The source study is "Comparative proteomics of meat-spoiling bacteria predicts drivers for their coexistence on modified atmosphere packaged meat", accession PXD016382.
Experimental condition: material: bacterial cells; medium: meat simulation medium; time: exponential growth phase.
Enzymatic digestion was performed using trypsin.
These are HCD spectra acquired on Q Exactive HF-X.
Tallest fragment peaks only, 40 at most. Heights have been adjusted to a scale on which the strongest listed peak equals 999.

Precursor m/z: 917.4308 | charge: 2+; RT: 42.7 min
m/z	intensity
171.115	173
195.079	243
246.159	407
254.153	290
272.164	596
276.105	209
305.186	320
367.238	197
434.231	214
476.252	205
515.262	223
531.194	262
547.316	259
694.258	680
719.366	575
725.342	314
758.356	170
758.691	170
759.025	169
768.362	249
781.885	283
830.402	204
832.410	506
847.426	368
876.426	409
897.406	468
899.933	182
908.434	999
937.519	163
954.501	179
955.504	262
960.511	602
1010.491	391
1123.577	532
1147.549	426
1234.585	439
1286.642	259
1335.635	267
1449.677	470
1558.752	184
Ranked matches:
1. QM(+15.99)GTNYYLQGDIESAK [99%]
Mods: oxidation on M2
Calculated monoisotopic mass: 1832.8251 Da
Precursor error: +12.0 ppm
Cleavages seen: 9 of 15
Organism: Leuconostoc gelidum
Fragment matches:
908.43 → precursor-H2O²⁺
694.26 → b6-NH3
960.51 → y9
719.37 → y7
1123.58 → y10
847.43 → y8
305.19 → y3
531.19 → b5-NH3
547.32 → y5
1286.64 → y11
434.23 → y4
276.11 → b2
830.40 → y8-NH3
1558.75 → y14
Further peaks fit a co-eluting peptide: GITINTSHIEYETEAR, 2+, precursor 917.46. Ions: b2 171.12, y2 246.16, b3 272.16, y4 476.25, y6 768.36, y7 897.41, b9 937.52, y8 1010.49, y9 1147.55, y10 1234.59, y11 1335.64, y12 1449.68